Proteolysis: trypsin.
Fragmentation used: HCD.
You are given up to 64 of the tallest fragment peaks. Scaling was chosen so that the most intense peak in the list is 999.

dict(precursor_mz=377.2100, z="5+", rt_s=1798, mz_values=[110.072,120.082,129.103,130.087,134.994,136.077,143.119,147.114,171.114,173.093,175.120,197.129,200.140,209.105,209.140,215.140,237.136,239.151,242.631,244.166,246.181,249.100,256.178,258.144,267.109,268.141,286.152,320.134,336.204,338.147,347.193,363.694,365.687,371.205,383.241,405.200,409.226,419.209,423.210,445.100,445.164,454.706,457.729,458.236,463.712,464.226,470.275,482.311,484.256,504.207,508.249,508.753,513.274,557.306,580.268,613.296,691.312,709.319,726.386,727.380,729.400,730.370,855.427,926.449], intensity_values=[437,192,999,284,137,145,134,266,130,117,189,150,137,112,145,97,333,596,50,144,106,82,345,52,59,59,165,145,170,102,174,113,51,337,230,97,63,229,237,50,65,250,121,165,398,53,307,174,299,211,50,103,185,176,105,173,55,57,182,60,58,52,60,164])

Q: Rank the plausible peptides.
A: VRVDSTAKVAEIEHAEK
P(correct): 0.90

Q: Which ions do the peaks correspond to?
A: 110.072 [Imm-H], 120.082 [b(2)-NH3++], 129.103 [y(1)-H2O+], 130.087 [y(1)-NH3+], 147.114 [y(1)+], 239.151 [b(2)-NH3+], 242.631 [y(4)++], 256.178 [b(2)+], 258.144 [y(2)-H2O+], 320.134 [EHA-H2O internal], 338.147 [EHA internal], 347.193 [y(3)+], 363.694 [y(6)++], 371.205 [RVD internal], 419.209 [y(7)-H2O++], 458.236 [RVDS internal], 470.275 [b(4)+], 484.256 [y(4)+], 513.274 [y(9)++], 557.306 [b(5)+], 613.296 [y(5)+], 726.386 [y(6)+], 729.400 [b(7)+], 855.427 [y(7)+], 926.449 [y(8)+]